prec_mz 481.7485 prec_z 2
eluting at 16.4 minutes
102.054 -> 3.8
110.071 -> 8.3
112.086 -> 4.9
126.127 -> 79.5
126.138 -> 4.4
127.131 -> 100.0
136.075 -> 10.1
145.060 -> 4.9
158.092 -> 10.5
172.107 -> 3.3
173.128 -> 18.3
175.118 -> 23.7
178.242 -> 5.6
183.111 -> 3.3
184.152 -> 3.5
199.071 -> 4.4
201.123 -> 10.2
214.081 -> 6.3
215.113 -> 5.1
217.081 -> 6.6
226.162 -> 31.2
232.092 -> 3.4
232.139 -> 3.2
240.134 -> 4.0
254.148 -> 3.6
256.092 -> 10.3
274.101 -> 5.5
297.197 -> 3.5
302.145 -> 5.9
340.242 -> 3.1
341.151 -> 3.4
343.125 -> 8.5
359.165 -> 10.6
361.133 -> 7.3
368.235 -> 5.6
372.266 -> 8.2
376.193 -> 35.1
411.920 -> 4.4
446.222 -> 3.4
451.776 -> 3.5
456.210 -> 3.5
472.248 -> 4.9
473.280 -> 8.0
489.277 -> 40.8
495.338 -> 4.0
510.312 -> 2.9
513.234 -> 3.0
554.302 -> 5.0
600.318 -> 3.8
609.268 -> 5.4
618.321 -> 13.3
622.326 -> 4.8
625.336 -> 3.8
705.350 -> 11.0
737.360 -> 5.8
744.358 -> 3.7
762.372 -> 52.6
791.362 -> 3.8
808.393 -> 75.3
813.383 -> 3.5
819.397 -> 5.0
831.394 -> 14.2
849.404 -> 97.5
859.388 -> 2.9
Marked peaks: y1 +R (175.118), y2 +G (232.139), y4 +GS (376.193), y5 +L (489.277), y6 +E (618.321), y7 +S (705.350), y8 +G (762.372), y9 +S (849.404), b2 +IS (201.123), y1-NH3 (158.092), y2-NH3 (215.113), y3-NH3 (302.145), y4-NH3 (359.165), y5-NH3 (472.248), y8-H2O (744.358), y9-H2O (831.394), b2-H2O (183.111), b3-H2O (240.134), b5-H2O (456.210), a2 (173.128), internal-SG (145.060), internal-SE-H2O (199.071), internal-SGS-H2O (214.081), internal-SE (217.081), internal-SGS (232.092), internal-GSE-H2O (256.092), internal-GSE (274.101), internal-SGSE (361.133), E immonium (102.054), R-NH3 immonium (112.086)
Matches:
* ISGSELGSGR, 0.99
PTMs: none
Elemental formula: C38H67N13O16
Precursor mass error: -0.4 ppm
Cleavages seen: 8 of 9
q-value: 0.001
Source protein: Arginine deiminase (arcA, A0AA45LDT6)
Position in protein: 370-379
Neutral mass: 961.482 Da
Order taken from the database: G7-S8

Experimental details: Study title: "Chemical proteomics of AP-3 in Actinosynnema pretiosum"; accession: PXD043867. Taxonomy: Actinosynnema pretiosum. The study asks which proteins of the ansamitocin P-3 (AP-3) producer Actinosynnema pretiosum bind its own product. Cell lysates were photo-crosslinked with an AP-3-derived diazirine-alkyne probe (QG-YNE) or a control probe lacking AP-3 (dead-YNE), enriched on streptavidin, and compared by TMT 2-plex in three assays with different UV exposure times. The sample: strain: ATCC 31280; material: mycelium cell lysate; genotype: wild type; extract: photoaffinity probe pull-down, streptavidin enrichment; tmt mix: dead-YNE control probe (126) and QG-YNE AP-3 probe (127). enzyme=trypsin. Fragment spectra were generated by HCD and measured on Orbitrap Fusion Lumos.